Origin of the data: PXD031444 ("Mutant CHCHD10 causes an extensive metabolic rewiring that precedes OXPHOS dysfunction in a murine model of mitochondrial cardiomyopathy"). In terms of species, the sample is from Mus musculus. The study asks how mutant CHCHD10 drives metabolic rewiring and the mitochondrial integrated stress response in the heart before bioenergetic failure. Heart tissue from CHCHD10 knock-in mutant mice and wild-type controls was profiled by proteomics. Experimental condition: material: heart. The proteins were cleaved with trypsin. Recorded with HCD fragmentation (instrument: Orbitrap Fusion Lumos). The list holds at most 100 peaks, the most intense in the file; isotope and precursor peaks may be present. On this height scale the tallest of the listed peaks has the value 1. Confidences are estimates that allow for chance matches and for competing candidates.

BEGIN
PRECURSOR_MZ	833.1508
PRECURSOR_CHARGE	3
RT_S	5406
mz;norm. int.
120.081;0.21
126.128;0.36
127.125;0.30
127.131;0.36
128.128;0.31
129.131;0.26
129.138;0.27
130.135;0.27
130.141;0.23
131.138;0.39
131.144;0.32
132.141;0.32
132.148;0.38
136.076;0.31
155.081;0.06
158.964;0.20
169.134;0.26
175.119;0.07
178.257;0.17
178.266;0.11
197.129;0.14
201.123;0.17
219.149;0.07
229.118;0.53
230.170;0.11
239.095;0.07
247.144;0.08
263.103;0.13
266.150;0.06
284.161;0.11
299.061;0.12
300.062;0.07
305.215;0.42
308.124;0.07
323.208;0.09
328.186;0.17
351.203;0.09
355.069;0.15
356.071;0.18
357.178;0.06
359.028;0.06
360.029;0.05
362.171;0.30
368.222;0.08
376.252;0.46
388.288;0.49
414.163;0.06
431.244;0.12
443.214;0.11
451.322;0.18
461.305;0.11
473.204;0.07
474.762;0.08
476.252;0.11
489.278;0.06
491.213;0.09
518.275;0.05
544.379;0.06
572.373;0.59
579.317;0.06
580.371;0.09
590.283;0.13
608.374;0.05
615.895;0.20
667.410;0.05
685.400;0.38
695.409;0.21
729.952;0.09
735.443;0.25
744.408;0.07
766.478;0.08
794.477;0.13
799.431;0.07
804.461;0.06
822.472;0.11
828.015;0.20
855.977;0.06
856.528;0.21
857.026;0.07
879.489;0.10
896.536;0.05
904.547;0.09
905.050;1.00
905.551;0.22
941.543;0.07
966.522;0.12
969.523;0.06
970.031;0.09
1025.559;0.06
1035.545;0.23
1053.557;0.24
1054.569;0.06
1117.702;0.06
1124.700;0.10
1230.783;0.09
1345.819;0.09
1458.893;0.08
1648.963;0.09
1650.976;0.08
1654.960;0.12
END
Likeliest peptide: VEVFDVPGPVLDLK(+304.21)PVVTNR (very high, 99%)
Modified residues: a TMTpro tag on K14
Formula: C109[13C]7H190N26[15N]2O32
Theoretical neutral mass: 2496.4277 Da
Precursor error: +1.2 ppm
Explained intensity: 52%
Bond coverage: 13 of 19
Source protein: Titin (Ttn, A2ASS6)
Location: 16980-16999
Order not fixed by the main ion series: V1-E2, F4-D5, P9-V10, P15-V16, V17-N19
Annotated peaks:
- 120.081: F immonium
- 126.128: reporter ion
- 127.125: reporter ion
- 127.131: reporter ion
- 128.128: reporter ion
- 129.131: reporter ion
- 129.138: reporter ion
- 130.135: reporter ion
- 130.141: reporter ion
- 131.138: reporter ion
- 131.144: reporter ion
- 132.141: reporter ion
- 132.148: reporter ion
- 175.119: y1
- 201.123: a2
- 229.118: b2
- 305.215: intact tag
- 328.186: b3
- 351.203: int VPGP
- 362.171: int VFD
- 489.278: y4
- 491.213: int EVFD
- 579.317: int PGPVLD
- 590.283: b5
- 615.895: y8^2+
- 685.400: y6
- 729.952: y10^2+
- 828.015: y12^2+
- 856.528: y13^2+
- 857.026: y13^2+ 13C
- 896.536: y14-NH3^2+
- 905.050: y14^2+
- 905.551: y14^2+ 13C
- 1117.702: y7
- 1230.783: y8
- 1345.819: y9
- 1458.893: y10